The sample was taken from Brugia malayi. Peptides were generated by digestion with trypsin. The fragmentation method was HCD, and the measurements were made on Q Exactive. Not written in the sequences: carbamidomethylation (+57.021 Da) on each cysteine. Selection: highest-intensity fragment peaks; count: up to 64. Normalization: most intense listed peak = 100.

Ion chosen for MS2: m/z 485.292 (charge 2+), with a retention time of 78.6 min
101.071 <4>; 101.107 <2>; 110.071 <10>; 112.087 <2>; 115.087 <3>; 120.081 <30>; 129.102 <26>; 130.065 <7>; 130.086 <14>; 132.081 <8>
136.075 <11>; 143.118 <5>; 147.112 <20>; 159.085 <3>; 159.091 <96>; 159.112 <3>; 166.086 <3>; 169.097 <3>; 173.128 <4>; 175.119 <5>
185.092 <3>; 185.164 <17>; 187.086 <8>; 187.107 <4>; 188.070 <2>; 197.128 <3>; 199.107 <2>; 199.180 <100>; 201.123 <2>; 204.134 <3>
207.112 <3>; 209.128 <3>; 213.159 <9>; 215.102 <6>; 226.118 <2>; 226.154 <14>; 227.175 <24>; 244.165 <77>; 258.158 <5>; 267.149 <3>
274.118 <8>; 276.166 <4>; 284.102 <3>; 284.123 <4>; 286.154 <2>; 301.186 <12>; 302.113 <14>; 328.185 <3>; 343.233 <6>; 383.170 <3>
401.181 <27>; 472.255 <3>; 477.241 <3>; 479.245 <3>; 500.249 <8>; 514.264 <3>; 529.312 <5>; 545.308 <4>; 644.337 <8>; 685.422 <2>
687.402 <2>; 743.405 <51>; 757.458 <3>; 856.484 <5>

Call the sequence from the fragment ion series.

Precursor m/z 485.292, charge 2+, neutral mass 968.569 Da.

y series, C-terminal residue first, counted from water plus a proton (19.018):
y1 147.112: +128.094 = K
y2 244.165: +97.053 = P
y3 343.233: +99.068 = V
y4 529.312: +186.079 = W
y5 644.337: +115.025 = D
y6 743.405: +99.068 = V
y7 856.484: +113.079 = L/I
The last y ion falls 113.09 short of MH+, which corresponds to L/I

The peptide matched here is LIVDWVPK; its mass is calculated as 968.570 Da. Telling L from I takes more than these masses.

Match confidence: 0.99
Marked peaks: y1 147.112, y2 244.165, y3 343.233, y4 529.312, y5 644.337, y6 743.405, y7 856.484, b2 227.175, y1-H2O 129.102, y1-NH3 130.086, y2-H2O 226.154, a2 199.180, int. IV-CO 185.164, int. VD-CO 187.107, int. VP 197.128, int. IV 213.159, int. VD 215.102, int. WV-CO 258.158, int. DW-CO 274.118, int. WV 286.154, int. DW 302.113, int. IVD 328.185, int. VDW 401.181, int. VDWV 500.249, int. IVDW 514.264, immonium K 101.107, immonium W 159.091